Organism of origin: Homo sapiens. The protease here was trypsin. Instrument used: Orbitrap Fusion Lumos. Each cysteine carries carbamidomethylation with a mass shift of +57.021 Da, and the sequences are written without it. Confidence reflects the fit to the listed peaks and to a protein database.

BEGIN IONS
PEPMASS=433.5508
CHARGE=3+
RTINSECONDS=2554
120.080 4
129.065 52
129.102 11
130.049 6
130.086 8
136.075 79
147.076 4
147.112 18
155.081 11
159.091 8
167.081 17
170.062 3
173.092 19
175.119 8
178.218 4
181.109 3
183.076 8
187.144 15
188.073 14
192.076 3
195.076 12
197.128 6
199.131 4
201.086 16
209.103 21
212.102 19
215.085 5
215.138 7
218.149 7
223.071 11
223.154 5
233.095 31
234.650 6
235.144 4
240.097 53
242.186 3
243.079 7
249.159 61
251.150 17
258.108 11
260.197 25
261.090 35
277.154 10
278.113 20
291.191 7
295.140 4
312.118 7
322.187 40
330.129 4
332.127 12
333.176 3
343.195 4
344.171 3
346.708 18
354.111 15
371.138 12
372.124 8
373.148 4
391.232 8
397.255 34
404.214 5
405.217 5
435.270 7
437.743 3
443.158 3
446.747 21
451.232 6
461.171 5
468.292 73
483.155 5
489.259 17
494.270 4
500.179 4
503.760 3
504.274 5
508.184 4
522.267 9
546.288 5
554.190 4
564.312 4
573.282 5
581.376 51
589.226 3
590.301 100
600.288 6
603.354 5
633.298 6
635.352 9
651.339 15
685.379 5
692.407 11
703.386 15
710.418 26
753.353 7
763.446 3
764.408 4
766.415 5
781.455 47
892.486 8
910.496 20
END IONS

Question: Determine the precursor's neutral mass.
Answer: Multiplying (m/z − 1.00728) by 3 gives a neutral mass of 1297.631 Da.

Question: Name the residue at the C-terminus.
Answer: Lysine (K)

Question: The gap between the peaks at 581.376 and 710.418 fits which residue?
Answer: They sit 129.042 apart, and that matches glutamate (E) (residue mass 129.043).

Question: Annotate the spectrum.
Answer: y1 +K = 147.112 | y2 +L = 260.197 | y3 +H = 397.255 | y3²⁺ = 199.131 | y4 +A = 468.292 | y4²⁺ = 234.650 | y5 +I = 581.376 | y5²⁺ = 291.191 | y6 +E = 710.418 | y7 +A = 781.455 | y7²⁺ = 391.232 | y8 +E = 910.496 | b2 +EQ = 258.108 | b5 +MEA = 589.226 | y1-H2O = 129.102 | y1-NH3 = 130.086 | y2-H2O = 242.186 | y6-H2O = 692.407 | y6-H2O²⁺ = 346.708 | y7-H2O = 763.446 | y8-H2O = 892.486 | y8-H2O²⁺ = 446.747 | b2-H2O = 240.097 | b3-H2O = 371.138 | b3-NH3 = 372.124 | b4-H2O = 500.179 | int(EAE-H2O) = 312.118 | int(IAH) = 322.187 | int(EAE) = 330.129 | int(MEA) = 332.127 | int(IAHL) = 435.270 | int(EIAH) = 451.232 | int(MEAE) = 461.171

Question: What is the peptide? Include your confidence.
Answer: EQMEAEIAHLK 99%

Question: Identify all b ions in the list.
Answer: b2 and b5.

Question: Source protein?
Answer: Kinectin (KTN1, Q86UP2), residues 413 to 423.

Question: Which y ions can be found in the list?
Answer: y1, y2, y3, y4, y5, y6, y7 and y8.